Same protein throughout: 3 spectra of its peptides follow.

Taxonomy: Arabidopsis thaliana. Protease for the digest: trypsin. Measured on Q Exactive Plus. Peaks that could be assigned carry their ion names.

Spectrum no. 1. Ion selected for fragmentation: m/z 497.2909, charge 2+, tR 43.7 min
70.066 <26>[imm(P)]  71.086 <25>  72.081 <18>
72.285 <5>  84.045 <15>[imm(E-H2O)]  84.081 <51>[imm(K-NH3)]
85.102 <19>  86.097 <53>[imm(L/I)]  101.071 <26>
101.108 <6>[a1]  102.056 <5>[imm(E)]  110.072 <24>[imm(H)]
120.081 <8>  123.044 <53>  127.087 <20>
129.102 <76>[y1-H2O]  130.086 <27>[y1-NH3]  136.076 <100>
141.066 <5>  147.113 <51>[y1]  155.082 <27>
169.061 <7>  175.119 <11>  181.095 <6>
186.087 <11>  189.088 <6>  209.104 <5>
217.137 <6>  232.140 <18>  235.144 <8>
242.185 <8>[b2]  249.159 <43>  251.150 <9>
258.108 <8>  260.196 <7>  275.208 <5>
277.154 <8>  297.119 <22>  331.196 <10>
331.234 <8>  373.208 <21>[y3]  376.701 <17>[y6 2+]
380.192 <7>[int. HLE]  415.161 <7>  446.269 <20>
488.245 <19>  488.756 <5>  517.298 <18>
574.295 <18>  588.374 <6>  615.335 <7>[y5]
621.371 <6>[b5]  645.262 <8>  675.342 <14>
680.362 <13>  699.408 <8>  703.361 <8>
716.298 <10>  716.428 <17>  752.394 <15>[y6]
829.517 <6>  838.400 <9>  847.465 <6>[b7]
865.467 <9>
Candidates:
- KLHLEPEK - 99%

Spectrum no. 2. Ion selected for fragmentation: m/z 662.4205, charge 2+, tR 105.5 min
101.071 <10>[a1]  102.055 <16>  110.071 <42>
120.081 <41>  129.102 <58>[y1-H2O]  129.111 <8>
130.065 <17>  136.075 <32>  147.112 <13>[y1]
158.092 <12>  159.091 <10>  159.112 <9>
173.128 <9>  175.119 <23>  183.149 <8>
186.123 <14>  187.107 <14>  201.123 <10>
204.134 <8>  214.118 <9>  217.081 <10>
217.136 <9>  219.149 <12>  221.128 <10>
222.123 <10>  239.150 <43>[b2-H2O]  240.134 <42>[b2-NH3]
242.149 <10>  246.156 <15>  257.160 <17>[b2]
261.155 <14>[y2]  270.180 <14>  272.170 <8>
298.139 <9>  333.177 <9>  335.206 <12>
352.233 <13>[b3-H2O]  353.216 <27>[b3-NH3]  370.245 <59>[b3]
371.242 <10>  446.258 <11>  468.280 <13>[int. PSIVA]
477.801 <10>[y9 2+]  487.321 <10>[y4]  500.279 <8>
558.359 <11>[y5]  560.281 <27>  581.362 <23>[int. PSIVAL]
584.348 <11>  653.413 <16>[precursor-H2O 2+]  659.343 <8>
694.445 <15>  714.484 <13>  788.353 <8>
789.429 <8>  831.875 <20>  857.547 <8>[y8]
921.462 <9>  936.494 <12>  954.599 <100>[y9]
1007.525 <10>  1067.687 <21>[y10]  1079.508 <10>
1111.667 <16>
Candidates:
- QKIPSIVALINK - 99%

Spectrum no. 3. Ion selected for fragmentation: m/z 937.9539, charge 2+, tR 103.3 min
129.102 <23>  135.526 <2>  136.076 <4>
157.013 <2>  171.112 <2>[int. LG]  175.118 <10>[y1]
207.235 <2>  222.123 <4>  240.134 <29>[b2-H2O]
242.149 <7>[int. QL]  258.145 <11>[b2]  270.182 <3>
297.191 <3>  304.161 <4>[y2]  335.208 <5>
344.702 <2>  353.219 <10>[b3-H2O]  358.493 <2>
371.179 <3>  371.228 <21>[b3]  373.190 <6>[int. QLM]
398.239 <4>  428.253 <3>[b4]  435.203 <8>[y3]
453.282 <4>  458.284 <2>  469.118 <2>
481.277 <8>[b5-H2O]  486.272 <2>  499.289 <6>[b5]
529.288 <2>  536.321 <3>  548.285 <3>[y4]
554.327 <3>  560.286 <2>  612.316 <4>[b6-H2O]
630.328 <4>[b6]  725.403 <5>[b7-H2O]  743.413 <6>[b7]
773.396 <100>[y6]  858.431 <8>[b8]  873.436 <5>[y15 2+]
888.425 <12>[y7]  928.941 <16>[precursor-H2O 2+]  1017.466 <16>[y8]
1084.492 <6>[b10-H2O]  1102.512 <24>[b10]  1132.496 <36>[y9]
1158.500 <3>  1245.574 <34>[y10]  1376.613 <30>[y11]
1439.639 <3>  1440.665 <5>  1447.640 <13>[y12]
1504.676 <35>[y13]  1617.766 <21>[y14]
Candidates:
- EKLGAMLDEDPQLMER - 99%

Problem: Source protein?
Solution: Phragmoplastin DRP1C (DRP1C, Q8LF21).

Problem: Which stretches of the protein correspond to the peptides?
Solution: QKIPSIVALINK (298-309), KLHLEPEK (495-502), EKLGAMLDEDPQLMER (575-590).

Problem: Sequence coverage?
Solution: 6% coverage, from 36 of 614 residues.